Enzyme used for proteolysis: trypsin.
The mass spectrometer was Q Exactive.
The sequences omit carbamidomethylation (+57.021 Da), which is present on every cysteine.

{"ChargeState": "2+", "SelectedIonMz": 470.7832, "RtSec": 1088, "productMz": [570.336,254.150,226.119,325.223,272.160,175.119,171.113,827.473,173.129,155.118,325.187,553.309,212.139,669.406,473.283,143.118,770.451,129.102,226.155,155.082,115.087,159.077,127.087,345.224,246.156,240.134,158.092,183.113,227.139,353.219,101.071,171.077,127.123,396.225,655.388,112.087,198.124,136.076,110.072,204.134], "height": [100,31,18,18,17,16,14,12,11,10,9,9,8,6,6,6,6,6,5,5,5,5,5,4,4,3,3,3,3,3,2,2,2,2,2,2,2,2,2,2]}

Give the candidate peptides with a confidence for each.
LGTVPQVAR
Assignment confidence: 99%

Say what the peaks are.
570.336,y5
254.150,b3-H2O
226.119,internal-PQ
272.160,b3
175.119,y1
171.113,b2
827.473,y8
325.187,internal-VPQ
553.309,y5-NH3
669.406,y6
473.283,y4
143.118,a2
770.451,y7
159.077,internal-GT
345.224,y3
246.156,y2
158.092,y1-NH3
353.219,b4-H2O
101.071,imm Q
396.225,internal-PQVA
112.087,imm R-NH3
198.124,internal-PQ-CO

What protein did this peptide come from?
Basement membrane-specific heparan sulfate proteoglycan core protein (HSPG2, F7C0I7), residues 189 to 197.

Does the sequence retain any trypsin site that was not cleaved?
No missed sites.

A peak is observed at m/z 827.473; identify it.
Identity of m/z 827.473: y8 - the last 8 residues (GTVPQVAR), charge 1+.